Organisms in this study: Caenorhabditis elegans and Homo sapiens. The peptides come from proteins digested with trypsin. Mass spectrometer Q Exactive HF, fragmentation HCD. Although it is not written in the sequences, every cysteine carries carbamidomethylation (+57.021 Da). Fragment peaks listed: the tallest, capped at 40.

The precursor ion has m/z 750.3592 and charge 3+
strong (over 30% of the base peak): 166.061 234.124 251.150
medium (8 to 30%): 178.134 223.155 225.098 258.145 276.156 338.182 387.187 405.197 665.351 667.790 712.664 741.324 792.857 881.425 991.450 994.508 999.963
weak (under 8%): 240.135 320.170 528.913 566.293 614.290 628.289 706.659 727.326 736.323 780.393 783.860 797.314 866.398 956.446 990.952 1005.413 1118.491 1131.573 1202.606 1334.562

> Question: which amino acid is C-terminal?
Lysine, written K.

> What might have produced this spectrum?
1. LHSTAGNHNDAHLTDFIEEK: 0.99

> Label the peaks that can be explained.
{"y2": 276.156, "y3": 405.197, "y5": 665.351, "y7": 881.425, "y8": 994.508, "y9": 1131.573, "y9 2+": 566.293, "y10": 1202.606, "y17 2+": 956.446, "y18 2+": 999.963, "y19 3+": 712.664, "b2": 251.150, "b3": 338.182, "b11": 1118.491, "b12 2+": 628.289, "b15 2+": 792.857, "b16 2+": 866.398, "y2-H2O": 258.145, "y3-H2O": 387.187, "y18-H2O 2+": 990.952, "y18-NH3 2+": 991.450, "b3-H2O": 320.170, "b15-H2O 2+": 783.860, "a2": 223.155, "internal HS": 225.098}